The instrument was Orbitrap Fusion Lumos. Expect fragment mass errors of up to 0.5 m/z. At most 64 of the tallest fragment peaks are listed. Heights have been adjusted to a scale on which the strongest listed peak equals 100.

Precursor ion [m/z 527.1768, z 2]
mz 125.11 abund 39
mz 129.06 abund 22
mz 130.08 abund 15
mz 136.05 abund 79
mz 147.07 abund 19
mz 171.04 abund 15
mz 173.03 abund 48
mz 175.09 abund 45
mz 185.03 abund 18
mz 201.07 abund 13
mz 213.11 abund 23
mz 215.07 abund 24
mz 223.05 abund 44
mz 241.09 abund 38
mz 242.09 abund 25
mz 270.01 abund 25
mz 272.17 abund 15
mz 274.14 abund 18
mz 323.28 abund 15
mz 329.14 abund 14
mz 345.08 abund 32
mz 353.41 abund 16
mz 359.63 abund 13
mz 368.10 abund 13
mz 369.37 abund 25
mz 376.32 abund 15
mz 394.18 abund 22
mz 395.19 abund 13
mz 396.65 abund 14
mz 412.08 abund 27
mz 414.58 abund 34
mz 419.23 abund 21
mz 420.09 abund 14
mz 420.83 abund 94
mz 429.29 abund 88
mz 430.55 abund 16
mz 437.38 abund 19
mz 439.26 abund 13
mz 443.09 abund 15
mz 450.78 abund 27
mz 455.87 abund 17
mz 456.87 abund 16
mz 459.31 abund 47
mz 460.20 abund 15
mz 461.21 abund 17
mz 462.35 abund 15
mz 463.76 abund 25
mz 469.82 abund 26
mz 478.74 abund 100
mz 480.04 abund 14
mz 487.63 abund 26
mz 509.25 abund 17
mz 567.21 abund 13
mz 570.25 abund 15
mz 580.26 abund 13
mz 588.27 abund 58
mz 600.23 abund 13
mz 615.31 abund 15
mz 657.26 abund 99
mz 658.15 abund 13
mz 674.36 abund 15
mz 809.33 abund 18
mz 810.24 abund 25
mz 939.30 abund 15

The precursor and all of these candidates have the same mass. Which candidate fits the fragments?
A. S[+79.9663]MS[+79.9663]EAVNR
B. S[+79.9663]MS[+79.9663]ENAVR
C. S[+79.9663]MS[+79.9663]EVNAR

(B)
Matching the b and y ions to the spectrum gives 3 for A, 5 for B and 3 for C.

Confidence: 0.99
Interpreted peaks: 175.09 is y_1+ | 201.07 is b_2-H3PO4+ | 274.14 is y_2+ | 345.08 is y_3+ | 368.10 is b_3-H3PO4+ | 459.31 is y_4+ | 460.20 is y_4+ isotope | 570.25 is y_5-H2O+ | 588.27 is y_5+ | 657.26 is y_6-H3PO4+ | 658.15 is y_6-H3PO4+ isotope